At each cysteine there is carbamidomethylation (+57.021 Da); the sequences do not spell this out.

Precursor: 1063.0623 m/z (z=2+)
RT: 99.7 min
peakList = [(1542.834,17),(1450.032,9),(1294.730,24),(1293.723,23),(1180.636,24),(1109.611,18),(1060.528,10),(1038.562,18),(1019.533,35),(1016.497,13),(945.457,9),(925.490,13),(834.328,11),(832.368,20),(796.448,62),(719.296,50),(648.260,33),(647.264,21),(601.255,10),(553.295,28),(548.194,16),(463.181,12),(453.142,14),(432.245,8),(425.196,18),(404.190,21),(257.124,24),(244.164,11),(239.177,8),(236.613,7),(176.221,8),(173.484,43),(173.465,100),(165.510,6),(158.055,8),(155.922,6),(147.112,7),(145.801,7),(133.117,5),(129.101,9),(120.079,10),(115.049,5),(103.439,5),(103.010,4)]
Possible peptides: {"[Carbamyl]-NVFDEAILAALEPPETKPK": "90%"}
Molecular formula: C96H153N23O31 | Calculated monoisotopic mass: 2124.1103 Da | Intensity explained: 56% | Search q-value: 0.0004 | Neutral mass: 2124.110 Da
Ion assignments:
immonium F 120.079
y1-H2O 129.101
y1 147.112
b1 158.055
y2 244.164
b2 257.124
b3 404.190
internal PPET 425.196
internal FDEA 463.181
internal PPETK 553.295
b5 648.260
b6 719.296
y7 796.448
b7 832.368
y8 925.490
b8 945.457
b9 1016.497
y9 1038.562
y10 1109.611
y11 1180.636
y12 1293.723
y12 13C 1294.730

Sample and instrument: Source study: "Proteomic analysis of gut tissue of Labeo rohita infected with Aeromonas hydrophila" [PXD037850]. The sample was taken from Labeo rohita. Proteomic comparison of intestine tissue of Labeo rohita (rohu) infected with Aeromonas hydrophila versus PBS-injected controls, sampled 48 hours after challenge. Label-free discovery proteomics on four pooled samples per group, with targeted SRM validation. The sample: material: intestine tissue; treatment: vehicle (PBS injection); time: 48 hours post infection. Protease for the digest: trypsin. Spectra were recorded on Orbitrap Fusion using HCD fragmentation.